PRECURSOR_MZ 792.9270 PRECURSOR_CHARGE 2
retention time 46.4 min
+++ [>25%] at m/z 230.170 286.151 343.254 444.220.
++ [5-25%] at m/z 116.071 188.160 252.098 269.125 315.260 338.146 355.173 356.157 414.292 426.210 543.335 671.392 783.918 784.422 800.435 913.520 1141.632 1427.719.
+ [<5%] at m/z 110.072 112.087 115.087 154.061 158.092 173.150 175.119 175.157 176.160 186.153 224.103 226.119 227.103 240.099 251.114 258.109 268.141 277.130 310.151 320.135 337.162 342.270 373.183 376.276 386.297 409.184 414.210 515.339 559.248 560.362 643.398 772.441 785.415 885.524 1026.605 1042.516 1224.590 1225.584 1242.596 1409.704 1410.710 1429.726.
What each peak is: {"immonium R-NH3": 112.09, "y1-NH3": 158.09, "y1": 175.12, "cleaved tag": 230.17, "int(EQ-H2O)": 240.10, "int(EQ)": 258.11, "y2-H2O": 268.14, "y2-NH3": 269.13, "y2": 286.15, "a1": 315.26, "b1": 343.25, "y3-H2O": 355.17, "y3-NH3": 356.16, "y3": 373.18, "a2": 386.30, "b2": 414.29, "y4-H2O": 426.21, "y4": 444.22, "a3": 515.34, "b3": 543.34, "y5": 559.25, "a4": 643.40, "b4": 671.39, "a5": 772.44, "p-H2O²⁺": 783.92, "p-H2O²⁺ 13C": 784.42, "y7": 785.42, "b5": 800.44, "a6": 885.52, "b6": 913.52, "b7": 1026.61, "y9": 1042.52, "b8": 1141.63, "y11-H2O": 1224.59, "y11-H2O 13C": 1225.58, "y11": 1242.60}
Candidates:
1. (+229.16)-IAEQELLDASE(-18.01)R (85%)
2. (+229.16)-IAEQELLDAS(-18.01)ER (5%)
The doubt is over which residue is modified.
PTMs: a TMT 6/10/11-plex tag on the N-terminus and dehydration on E11 | Chemical formula: C65[13C]4H114N17[15N]O24 | Monoisotopic mass: 1583.8358 Da | Error: +2.3 ppm | Bond coverage: 11 of 11 | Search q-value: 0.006 | Neutral mass: 1583.839 Da | Residues whose order the peaks leave open: none

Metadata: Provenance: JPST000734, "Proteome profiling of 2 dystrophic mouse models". Sample source (organism): Mus musculus. Recorded for this sample: strain: C57BL/6 background; material: tibialis anterior muscle; health: mixed: healthy and Duchenne muscular dystrophy models; multiplexed genotypes: wild type, mdx, mdx52 (3 mice each); fraction: IEF fraction 21. Enzymatic digestion was performed using trypsin. Fragmentation was carried out by HCD, with Q Exactive as the instrument.